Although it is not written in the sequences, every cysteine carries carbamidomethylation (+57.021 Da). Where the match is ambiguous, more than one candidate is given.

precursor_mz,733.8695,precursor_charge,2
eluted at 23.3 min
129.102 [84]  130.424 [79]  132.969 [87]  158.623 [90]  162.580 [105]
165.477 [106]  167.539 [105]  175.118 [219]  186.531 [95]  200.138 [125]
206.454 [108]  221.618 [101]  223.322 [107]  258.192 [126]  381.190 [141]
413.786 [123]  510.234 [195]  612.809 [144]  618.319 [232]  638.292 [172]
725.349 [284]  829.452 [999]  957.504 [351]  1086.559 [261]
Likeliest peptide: VGSHEQPSGATLQR, probability 0.90
Mods: none | Calculated monoisotopic mass: 1465.7274 Da | Bonds covered: 4 of 13 | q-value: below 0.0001 | Source protein: Protein MTSS 2 (MTSS2, Q765P7) | Protein's organism: Homo sapiens | Observed mass: 1465.724 Da
Ions assigned: y8 = 829.452 | y9 = 957.504 | y10 = 1086.559 | y1 = 175.118 | b5 = 510.234 | b6 = 638.292 | b4 = 381.190 | a2 = 129.102

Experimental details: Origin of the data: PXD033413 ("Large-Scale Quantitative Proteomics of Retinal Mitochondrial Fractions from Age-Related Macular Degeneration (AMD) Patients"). Material from Homo sapiens was analysed. Sample details: material: retinal pigment epithelium, organelle-enriched fraction; clinical group: no AMD (Minnesota Grading System stage 1). The digesting enzyme was trypsin. Acquisition was done on Orbitrap Fusion Lumos.